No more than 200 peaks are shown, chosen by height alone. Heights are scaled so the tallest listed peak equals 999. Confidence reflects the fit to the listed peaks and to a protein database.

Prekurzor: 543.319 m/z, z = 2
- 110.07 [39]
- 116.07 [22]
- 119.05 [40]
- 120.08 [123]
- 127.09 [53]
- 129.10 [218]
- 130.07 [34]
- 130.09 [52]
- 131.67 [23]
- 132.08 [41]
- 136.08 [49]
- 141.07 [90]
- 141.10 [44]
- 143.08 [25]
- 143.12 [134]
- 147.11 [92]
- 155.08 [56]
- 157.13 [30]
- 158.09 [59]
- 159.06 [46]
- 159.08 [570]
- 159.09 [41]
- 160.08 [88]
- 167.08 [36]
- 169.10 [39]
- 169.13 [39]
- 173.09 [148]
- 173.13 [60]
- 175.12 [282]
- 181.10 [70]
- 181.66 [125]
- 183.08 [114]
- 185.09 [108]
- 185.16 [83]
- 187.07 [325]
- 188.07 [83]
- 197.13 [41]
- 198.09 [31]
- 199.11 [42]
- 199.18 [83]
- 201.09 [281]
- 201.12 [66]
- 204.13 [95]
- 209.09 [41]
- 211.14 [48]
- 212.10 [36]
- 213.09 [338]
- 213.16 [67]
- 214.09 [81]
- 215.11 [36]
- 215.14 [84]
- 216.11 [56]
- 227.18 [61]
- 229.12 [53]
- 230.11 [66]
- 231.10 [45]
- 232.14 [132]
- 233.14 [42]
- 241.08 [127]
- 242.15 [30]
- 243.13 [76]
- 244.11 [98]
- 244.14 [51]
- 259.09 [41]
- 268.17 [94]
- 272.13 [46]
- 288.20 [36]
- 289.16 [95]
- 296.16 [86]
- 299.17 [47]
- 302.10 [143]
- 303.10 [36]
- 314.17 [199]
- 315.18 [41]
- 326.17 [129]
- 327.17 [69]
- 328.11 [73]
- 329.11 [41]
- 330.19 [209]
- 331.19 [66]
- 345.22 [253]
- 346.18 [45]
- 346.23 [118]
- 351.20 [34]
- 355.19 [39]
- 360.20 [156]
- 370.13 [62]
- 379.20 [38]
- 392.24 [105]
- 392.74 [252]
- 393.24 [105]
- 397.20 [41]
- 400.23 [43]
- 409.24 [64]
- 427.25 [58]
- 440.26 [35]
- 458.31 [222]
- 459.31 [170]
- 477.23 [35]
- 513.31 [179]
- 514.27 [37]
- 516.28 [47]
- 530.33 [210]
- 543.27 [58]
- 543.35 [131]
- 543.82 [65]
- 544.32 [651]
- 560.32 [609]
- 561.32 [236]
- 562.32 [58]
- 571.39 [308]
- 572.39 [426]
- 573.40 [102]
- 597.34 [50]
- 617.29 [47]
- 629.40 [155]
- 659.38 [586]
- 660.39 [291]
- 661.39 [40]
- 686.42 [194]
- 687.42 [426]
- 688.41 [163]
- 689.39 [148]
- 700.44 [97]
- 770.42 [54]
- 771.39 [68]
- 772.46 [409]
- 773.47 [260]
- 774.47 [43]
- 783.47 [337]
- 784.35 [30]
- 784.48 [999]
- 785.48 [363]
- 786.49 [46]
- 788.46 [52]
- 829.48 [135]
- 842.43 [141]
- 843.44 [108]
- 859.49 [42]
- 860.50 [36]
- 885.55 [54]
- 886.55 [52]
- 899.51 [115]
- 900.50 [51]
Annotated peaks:
y1 +R	175.12
y2 +G	232.14
y3 +G	289.16
y4 +A	360.20
y6 +TV	560.32
y7 +V	659.38
y7^2	330.19
y8 +L	772.46
y9 +I	885.55
b2 +EA	201.09
b3 +I	314.17
b4 +L	427.25
y1-NH3	158.09
y2-NH3	215.11
y3-NH3	272.13
b2-H2O	183.08
b3-H2O	296.16
b4-H2O	409.24
a2	173.09
y2 iso1	233.14
b3 iso1	315.18
y6 iso1	561.32
y6 iso2	562.32
y7 iso1	660.39
y7 iso2	661.39
y8 iso1	773.47
y8 iso2	774.47
y9 iso1	886.55
Shortlist:
#1 EAILVTVAGGR 0.99
Elemental formula: C47H84N14O15; Share of listed intensity explained: 26%; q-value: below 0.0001; Measured neutral mass: 1084.623 Da; Residues whose order the peaks leave open: E1-A2, T6-V7

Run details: The sample analysed here came from Mycobacterium tuberculosis H37Rv. Digestion of the proteins employed trypsin. Instrument | Orbitrap Eclipse.